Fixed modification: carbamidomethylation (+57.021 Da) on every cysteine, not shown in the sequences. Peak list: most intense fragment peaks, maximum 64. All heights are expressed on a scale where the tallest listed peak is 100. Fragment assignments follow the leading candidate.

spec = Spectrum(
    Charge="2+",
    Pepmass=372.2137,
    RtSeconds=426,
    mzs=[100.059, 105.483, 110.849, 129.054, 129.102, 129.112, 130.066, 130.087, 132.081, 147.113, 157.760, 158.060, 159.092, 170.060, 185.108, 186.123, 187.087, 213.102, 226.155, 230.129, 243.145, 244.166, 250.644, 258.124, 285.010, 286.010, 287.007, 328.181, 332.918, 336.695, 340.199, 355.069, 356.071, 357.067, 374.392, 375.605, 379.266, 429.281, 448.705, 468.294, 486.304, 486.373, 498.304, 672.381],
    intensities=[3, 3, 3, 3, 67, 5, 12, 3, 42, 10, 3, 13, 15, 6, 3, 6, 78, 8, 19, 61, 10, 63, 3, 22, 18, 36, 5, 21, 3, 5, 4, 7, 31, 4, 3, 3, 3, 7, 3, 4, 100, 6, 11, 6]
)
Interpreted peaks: y1 (147.11) | y2 (244.17) | y4 (429.28) | y5 (486.30) | y6 (672.38) | y6++ (336.70) | b2 (258.12) | y1-H2O (129.10) | y1-NH3 (130.09) | y2-H2O (226.16) | y6-NH3++ (328.18) | a2 (230.13) | int(GK) (186.12) | int(GGK) (243.15) | int(GGKP) (340.20) | imm. W (159.09)
Candidates, best first: {"AWGGKPK": 0.99}
Modifications: none
Formula: C35H54N10O8
Precursor error: +0.3 ppm
Explained intensity: 57%
Bonds covered: 5 of 6
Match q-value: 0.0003

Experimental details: Organism: Salmo salar. Sample conditions: material: blood serum. Peptides were produced with trypsin as the protease. Peptides were fragmented with HCD and the spectra were recorded on Q Exactive.